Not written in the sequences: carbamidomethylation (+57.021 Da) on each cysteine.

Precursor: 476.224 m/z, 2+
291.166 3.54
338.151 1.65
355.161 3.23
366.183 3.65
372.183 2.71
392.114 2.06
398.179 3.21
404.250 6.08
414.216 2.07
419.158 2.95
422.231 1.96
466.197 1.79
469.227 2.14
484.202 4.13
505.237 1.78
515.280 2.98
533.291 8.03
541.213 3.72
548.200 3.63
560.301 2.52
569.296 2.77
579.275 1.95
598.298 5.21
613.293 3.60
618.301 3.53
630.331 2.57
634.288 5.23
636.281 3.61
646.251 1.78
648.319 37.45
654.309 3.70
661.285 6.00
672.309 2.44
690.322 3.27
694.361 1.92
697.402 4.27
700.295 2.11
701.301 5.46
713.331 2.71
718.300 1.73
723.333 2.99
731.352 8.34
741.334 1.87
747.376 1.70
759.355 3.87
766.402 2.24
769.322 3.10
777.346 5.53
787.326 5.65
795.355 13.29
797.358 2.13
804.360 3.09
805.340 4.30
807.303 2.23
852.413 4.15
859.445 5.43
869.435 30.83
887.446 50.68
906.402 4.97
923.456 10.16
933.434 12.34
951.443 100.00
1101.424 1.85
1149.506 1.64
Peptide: (+27.99)-KM(+15.99)DELGSK (prob. 0.90)
Bond coverage: 7 of 7 | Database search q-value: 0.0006 | Protein's organism: Mus musculus | Neutral mass: 950.433 Da | Residues the ladder does not order: none
Peak assignments: {"y3": 291.166, "y4": 404.250, "y5": 533.291, "y6": 648.319, "y7": 795.355, "y7++": 398.179, "b3": 419.158, "b4": 548.200, "b5": 661.285, "b6": 718.300, "b7": 805.340, "y5-H2O": 515.280, "y7-CH4SO": 731.352, "y7-H2O": 777.346, "y7-CH4SO++": 366.183, "b3-CH4SO": 355.161, "b4-CH4SO": 484.202, "b6-CH4SO": 654.309, "b6-H2O": 700.295, "b7-H2O": 787.326, "p": 951.443, "internal M(+15.99)DE": 392.114}

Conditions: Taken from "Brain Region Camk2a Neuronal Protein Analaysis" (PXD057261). Sampled organism(s): Mus musculus. Recorded for this sample: extract: BONCAT-labelled protein enrichment (DBCO beads). Proteolysis: trypsin. Instrument for these spectra: timsTOF Pro.